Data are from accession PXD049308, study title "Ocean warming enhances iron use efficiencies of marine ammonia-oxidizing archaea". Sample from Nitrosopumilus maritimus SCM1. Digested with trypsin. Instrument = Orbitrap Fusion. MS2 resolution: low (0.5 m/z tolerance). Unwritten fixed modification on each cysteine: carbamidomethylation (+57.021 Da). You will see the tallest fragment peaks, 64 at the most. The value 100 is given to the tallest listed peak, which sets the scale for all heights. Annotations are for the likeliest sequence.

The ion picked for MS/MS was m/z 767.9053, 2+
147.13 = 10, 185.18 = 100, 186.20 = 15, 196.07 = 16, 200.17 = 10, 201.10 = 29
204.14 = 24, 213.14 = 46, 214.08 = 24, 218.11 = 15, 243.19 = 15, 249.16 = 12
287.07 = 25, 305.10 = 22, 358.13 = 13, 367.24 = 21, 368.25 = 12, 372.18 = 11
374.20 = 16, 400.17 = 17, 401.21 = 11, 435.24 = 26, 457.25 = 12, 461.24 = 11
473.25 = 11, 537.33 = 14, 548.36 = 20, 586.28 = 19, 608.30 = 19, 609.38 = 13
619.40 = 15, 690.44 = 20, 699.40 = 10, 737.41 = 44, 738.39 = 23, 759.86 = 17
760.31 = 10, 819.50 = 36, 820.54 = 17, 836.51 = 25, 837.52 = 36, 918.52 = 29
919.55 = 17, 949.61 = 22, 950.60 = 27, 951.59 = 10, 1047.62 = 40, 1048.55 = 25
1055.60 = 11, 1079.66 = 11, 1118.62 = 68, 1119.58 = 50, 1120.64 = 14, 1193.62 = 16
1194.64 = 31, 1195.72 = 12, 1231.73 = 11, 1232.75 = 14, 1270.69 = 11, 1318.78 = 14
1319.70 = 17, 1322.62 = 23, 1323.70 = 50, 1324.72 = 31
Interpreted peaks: [(147.13, "y1 +K"), (204.14, "y2 +G"), (367.24, "y3 +Y"), (537.33, "y5 +GL"), (608.30, "y6 +A"), (737.41, "y7 +E"), (836.51, "y8 +V"), (949.61, "y9 +L"), (1193.62, "y11 +DE"), (1322.62, "y12 +E"), (213.14, "b2 +IV"), (457.25, "b4 +ED"), (586.28, "b5 +E"), (699.40, "b6 +L"), (1055.60, "b10"), (819.50, "y8-NH3"), (185.18, "a2"), (738.39, "y7 13C"), (820.54, "y8-NH3 13C")]
Assignment: IVEDELVEAGLYGK - high, 99%
Elemental formula: C69H111N15O24; Calculated mass: 1533.7926 Da; Bonds covered: 12 of 13; Order not fixed by the main ion series: I1-V2